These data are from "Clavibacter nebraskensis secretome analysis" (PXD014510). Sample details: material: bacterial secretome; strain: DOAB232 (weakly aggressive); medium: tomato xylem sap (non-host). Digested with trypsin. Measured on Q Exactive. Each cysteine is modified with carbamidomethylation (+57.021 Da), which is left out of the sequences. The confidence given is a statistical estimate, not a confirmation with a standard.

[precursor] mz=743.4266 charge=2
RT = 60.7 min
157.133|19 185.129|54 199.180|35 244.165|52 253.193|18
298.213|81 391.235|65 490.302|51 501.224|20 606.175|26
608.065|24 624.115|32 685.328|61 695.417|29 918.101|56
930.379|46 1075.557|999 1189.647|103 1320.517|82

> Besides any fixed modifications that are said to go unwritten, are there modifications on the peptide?
Modifications to report: none.

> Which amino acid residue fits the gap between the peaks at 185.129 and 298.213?
Observed 113.084, residue mass 113.084, matched to leucine or isoleucine (L/I).

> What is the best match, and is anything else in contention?
LALIGDQWVVFPK, 0.99

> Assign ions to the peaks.
y2 at 244.165; y3 at 391.235; y4 at 490.302; y9 at 1075.557; b2 at 185.129; b3 at 298.213; a2 at 157.133

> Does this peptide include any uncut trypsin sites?
No missed cleavages.

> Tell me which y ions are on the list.
y2, y3, y4 and y9.